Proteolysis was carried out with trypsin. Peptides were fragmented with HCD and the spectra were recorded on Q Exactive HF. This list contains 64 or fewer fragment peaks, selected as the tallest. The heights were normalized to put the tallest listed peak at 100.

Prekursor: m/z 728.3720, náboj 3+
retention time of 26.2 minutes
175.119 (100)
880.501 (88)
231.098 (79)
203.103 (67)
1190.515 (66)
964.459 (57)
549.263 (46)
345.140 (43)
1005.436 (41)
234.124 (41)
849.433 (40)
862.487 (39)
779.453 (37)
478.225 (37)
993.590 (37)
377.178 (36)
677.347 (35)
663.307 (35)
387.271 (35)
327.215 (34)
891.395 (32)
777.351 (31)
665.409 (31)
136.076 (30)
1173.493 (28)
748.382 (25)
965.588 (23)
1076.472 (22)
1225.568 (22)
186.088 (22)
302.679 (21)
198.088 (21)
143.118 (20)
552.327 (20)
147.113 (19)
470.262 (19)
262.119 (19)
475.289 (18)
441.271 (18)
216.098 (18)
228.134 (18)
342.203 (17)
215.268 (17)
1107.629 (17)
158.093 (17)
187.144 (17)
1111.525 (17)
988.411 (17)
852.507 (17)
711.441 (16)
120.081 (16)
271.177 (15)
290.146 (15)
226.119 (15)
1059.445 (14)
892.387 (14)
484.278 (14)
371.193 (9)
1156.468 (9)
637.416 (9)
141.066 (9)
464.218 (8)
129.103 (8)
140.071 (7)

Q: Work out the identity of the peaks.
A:
175.119: y1
290.146: y2
377.178: y3
478.225: y4
549.263: y5
663.307: y6
777.351: y7
891.395: y8
1005.436: y9
1076.472: y10
1190.515: y11
327.215: b3
552.327: b5
665.409: b6
779.453: b7
880.501: b8
993.590: b9
1107.629: b10
158.093: y1-NH3
988.411: y9-NH3
1059.445: y10-NH3
1173.493: y11-NH3
862.487: b8-H2O
143.118: a2
637.416: a6
852.507: a8
965.588: a9
186.088: internal NA
198.088: internal NT-H2O
216.098: internal NT
226.119: internal PQ
228.134: internal IN

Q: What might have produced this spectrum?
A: GIRPQINTINANNNNATSDR
Match confidence: 99%
Alternative assignments: nothing close